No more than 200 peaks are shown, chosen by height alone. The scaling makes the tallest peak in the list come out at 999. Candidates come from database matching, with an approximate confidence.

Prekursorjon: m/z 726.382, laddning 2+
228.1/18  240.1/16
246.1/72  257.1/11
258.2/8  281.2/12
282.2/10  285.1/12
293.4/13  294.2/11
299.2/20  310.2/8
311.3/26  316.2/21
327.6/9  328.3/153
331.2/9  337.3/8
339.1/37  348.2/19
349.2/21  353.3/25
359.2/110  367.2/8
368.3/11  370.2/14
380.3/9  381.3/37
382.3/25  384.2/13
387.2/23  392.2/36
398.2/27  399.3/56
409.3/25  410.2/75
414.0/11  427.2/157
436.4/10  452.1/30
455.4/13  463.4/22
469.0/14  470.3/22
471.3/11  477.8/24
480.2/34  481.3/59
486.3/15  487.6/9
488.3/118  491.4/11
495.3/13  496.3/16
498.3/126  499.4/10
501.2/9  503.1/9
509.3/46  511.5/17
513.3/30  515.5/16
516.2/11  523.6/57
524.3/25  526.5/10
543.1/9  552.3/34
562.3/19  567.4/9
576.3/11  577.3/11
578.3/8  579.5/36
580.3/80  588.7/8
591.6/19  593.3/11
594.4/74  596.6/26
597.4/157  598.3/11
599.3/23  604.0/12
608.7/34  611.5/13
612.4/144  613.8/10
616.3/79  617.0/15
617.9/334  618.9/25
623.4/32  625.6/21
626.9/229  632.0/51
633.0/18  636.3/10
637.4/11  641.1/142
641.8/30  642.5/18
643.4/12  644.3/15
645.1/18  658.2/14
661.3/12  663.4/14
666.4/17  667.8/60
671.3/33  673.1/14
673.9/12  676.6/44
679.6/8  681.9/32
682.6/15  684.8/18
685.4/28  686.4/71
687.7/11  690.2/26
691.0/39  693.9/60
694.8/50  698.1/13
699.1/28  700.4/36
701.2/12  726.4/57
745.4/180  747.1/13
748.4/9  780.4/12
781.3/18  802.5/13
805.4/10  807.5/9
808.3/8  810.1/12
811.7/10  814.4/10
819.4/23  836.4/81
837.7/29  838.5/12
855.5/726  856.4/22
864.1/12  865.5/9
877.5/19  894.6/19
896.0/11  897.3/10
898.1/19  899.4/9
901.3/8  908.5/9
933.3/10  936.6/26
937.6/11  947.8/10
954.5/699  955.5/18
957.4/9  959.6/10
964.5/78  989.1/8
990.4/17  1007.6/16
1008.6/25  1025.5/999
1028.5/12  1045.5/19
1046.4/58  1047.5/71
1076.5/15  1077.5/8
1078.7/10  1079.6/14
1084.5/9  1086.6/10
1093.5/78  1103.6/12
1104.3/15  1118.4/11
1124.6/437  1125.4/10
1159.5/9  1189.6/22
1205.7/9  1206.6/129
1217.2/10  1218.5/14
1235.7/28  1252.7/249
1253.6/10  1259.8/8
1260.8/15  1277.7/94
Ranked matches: no confident match

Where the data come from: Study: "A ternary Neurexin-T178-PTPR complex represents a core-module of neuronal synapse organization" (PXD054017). The study's record names Mus musculus and Rattus norvegicus. Recorded for this sample: material: brain membrane fraction; treatment: affinity purification with anti-TAFA2; method: Orbitrap Elite, CID top10. Protein digestion was performed with trypsin. Method used for fragmentation: CID. Fragment m/z values are accurate only to about 0.5.